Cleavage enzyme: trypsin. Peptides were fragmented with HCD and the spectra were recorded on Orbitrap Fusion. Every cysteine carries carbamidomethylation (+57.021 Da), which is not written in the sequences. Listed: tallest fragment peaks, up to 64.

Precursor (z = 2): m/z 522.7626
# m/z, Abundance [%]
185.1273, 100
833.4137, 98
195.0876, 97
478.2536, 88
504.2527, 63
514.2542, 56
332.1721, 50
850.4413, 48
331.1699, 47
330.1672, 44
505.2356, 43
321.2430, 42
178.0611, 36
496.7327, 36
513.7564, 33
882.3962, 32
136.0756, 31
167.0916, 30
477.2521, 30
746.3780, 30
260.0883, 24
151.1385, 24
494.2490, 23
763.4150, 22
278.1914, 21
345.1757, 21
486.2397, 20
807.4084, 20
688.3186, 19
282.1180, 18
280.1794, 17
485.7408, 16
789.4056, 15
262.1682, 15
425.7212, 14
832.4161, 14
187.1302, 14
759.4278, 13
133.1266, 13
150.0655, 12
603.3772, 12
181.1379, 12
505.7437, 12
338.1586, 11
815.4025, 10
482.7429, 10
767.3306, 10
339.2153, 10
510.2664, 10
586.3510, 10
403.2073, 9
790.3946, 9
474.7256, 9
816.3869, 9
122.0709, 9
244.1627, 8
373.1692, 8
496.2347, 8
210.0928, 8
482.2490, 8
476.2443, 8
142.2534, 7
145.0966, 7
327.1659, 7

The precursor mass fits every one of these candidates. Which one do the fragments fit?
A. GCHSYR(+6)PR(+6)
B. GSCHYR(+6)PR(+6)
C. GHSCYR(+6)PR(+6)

GHSCYR(+6)PR(+6), labeled C. A count of matched b and y ions gives 5 for A, 5 for B and 10 for C.

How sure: very high, 99%
Fragment ions:
* 181.1379 = y1
* 278.1914 = y2
* 603.3772 = y4
* 763.4150 = y5
* 850.4413 = y6
* 425.7212 = y6 2+
* 494.2490 = y7 2+
* 195.0876 = b2
* 282.1180 = b3
* 767.3306 = b6
* 586.3510 = y4-NH3
* 746.3780 = y5-NH3
* 832.4161 = y6-H2O
* 833.4137 = y6-NH3
* 485.7408 = y7-NH3 2+
* 167.0916 = a2
* 513.7564 = prec-H2O 2+
* 514.2542 = prec-NH3 2+
* 136.0756 = Y immonium